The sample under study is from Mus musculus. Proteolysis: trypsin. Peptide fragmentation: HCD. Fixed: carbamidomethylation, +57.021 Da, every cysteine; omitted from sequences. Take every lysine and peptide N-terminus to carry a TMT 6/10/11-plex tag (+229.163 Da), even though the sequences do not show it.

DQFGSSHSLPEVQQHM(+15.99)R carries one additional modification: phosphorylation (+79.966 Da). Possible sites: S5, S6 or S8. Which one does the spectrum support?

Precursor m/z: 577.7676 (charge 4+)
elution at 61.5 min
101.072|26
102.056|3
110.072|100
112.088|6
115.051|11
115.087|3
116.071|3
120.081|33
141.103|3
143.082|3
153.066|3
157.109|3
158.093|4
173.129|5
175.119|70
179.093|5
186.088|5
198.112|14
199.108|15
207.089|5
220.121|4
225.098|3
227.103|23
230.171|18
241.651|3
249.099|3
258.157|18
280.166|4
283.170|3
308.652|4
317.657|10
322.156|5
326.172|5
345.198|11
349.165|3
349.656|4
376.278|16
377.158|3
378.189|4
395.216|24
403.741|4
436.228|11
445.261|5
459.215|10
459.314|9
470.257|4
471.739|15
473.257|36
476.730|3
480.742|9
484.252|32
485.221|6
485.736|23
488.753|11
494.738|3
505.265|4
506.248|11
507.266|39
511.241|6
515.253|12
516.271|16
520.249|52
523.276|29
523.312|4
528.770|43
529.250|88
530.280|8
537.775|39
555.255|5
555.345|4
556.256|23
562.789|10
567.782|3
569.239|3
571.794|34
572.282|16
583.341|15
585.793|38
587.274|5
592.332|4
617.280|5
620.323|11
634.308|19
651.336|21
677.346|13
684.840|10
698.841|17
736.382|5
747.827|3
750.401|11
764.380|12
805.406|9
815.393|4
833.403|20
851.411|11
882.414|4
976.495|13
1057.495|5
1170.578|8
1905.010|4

S8 fits b(7)++ at 494.738 and b(6) at 851.411; the alternative, S6, fails to. For b(7)++ at 494.738, b(5) at 764.380 and b(6) at 851.411, S8 gives a match and placement on S5 gives none. With the modification at S8, the peptide reads DQFGSSHS(+79.97)LPEVQQHM(+15.99)R.

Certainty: 95%
Identified fragments: y(1) 175.12; y(2) 322.16; y(3) 459.22; y(4) 587.27; b(1) 345.20; b(2) 473.26; b(3) 620.32; b(4) 677.35; b(5) 764.38; b(6) 851.41; b(7)++ 494.74; b(11)++ 747.83; y(1)-H2O 157.11; y(1)-NH3 158.09; y(2)-CH4SO 258.16; y(2)-NH3++ 153.07; y(3)-CH4SO 395.22; y(4)-CH4SO 523.28; y(5)-CH4SO 651.34; y(5)-NH3++ 349.66; y(6)-CH4SO 750.40; y(8)-CH4SO 976.50; b(6)-H2O 833.40; b(7)-H2O++ 485.74; b(8)-H3PO4 1057.50; b(8)-H3PO4++ 529.25; b(8)-H2O++ 569.24; b(9)-H3PO4 1170.58; b(9)-H3PO4++ 585.79; b(11)-H3PO4++ 698.84; a(2) 445.26; a(3) 592.33; a(5) 736.38; internal-PE-CO 199.11; internal-SH-H2O 207.09; internal-SH 225.10; internal-PE 227.10; internal-PEV 326.17; Q immonium 101.07; E immonium 102.06; H immonium 110.07; R-NH3 immonium 112.09; F immonium 120.08; cleaved tag 230.17